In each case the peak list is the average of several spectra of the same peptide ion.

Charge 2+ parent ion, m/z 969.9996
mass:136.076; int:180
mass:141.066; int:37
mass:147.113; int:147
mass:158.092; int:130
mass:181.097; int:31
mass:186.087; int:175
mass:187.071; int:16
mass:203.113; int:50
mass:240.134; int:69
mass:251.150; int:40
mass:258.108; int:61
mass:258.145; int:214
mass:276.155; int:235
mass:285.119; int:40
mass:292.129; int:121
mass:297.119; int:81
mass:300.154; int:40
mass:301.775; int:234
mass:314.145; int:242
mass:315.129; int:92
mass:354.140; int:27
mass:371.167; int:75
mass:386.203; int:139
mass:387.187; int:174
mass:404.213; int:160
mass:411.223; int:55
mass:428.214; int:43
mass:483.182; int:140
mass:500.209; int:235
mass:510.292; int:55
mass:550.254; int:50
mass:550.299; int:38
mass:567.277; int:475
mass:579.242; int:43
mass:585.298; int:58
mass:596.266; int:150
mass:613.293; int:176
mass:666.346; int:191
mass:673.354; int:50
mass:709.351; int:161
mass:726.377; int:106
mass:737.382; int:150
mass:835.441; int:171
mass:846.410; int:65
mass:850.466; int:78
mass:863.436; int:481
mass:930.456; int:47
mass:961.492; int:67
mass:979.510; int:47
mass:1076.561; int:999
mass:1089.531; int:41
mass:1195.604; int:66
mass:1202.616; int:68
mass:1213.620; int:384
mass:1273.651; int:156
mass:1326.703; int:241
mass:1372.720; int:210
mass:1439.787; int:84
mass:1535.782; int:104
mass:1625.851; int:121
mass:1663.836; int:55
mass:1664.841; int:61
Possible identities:
1) NAQGEILHPEIAVYQEK (prob. 99%)
Modified residues: none
Calculated monoisotopic mass: 1937.9847 Da
Explained intensity: 93%
Cleavages seen: 15 of 16
Order not fixed by the main ion series: N1-A2
Fragment matches: {"y9+": 1076.561, "b8+": 863.436, "y4+": 567.277, "y10+": 1213.620, "b3+": 314.145, "y11+": 1326.703, "b5+": 500.209, "y2+": 276.155, "y2-H2O+": 258.145, "b13+": 1372.720, "y5+": 666.346, "Y immonium": 136.076, "b6+": 613.293, "b2+": 186.087, "y3-NH3+": 387.187, "a8+": 835.441, "b7-NH3+": 709.351, "y3+": 404.213, "b12+": 1273.651, "b6-NH3+": 596.266, "y6+": 737.382, "y1+": 147.113, "b5-NH3+": 483.182, "y3-H2O+": 386.203, "a2+": 158.092, "int. YQ": 292.129, "y14+": 1625.851, "b7+": 726.377, "b14+": 1535.782, "int. QGE": 315.129, "y12+": 1439.787, "b3-NH3+": 297.119, "y7+": 850.466, "b4+": 371.167, "b11+": 1202.616, "precursor-NH3++": 961.492, "y10-H2O+": 1195.604, "b8-NH3+": 846.410, "int. QE": 258.108, "b15+ iso1": 1664.841, "a6+": 585.298, "int. PEIA": 411.223, "b15+": 1663.836, "int. PEIAV": 510.292, "y4-NH3+": 550.254, "int. PEIAVY": 673.354, "y8+": 979.510, "int. QGEI": 428.214, "b10+": 1089.531, "int. LH": 251.150, "int. GEI": 300.154, "b4-NH3+": 354.140, "int. GE": 187.071}

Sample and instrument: Sample source (organism): Escherichia coli. Fragmentation mode: HCD.